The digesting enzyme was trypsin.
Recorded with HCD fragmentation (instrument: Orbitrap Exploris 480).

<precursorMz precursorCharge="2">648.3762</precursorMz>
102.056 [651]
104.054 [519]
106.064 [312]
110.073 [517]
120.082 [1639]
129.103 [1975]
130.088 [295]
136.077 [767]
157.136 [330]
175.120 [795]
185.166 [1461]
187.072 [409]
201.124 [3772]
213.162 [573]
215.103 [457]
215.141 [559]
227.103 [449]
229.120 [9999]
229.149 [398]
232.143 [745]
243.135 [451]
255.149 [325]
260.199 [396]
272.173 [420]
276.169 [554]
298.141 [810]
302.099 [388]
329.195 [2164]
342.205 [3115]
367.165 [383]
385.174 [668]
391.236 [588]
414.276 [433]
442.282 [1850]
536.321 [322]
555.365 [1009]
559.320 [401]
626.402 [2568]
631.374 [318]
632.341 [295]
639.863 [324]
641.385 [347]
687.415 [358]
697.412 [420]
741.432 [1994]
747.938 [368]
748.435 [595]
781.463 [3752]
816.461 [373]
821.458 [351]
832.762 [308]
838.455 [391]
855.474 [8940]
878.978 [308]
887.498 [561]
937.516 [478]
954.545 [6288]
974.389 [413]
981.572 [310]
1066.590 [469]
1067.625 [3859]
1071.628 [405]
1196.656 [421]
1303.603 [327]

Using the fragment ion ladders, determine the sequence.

The precursor is at m/z 648.3762, its charge is 2+, and its neutral mass is 1294.738 Da.

y series, read from the C-terminus, starting from water plus a proton (19.018):
y1 175.120: +156.102 = R
y2 272.173: +97.053 = P
y3 329.195: +57.022 = G
y4 442.282: +113.087 = L/I
y5 555.365: +113.083 = L/I
y6 626.402: +71.037 = A
y7 741.432: +115.030 = D
y8 855.474: +114.042 = N
y9 954.545: +99.071 = V
y10 1067.625: +113.080 = L/I
MH+ exceeds the last y ion by 228.12, corresponding to a gap (could be D + L/I, or E + V, in either order)

b ladder as read from the N-terminus, with a proton (1.007) as the base:
b2 229.120: +228.113 = a gap (could be D + L/I, or E + V, or M + P, in either order)
b3 342.205: +113.085 = L/I

What the steps support is <gap 228.113>LVNDALLGPR; they leave the rest open. L is written for L/I.

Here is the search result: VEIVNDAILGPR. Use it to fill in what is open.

228.113 = VE (calculated 228.111)
The peptide's calculated mass is 1294.725 Da.

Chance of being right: 0.99
Fragment ions:
mz,ion
175.120,y1
272.173,y2
329.195,y3
442.282,y4
555.365,y5
626.402,y6
741.432,y7
855.474,y8
954.545,y9
1067.625,y10
229.120,b2
342.205,b3
255.149,y2-NH3
838.455,y8-NH3
937.516,y9-NH3
201.124,a2
639.863,precursor-NH3²⁺
185.166,int(IV-CO)
187.072,int(DA)
213.162,int(IV)
215.141,int(EI-CO)
243.135,int(EI)
102.056,immonium E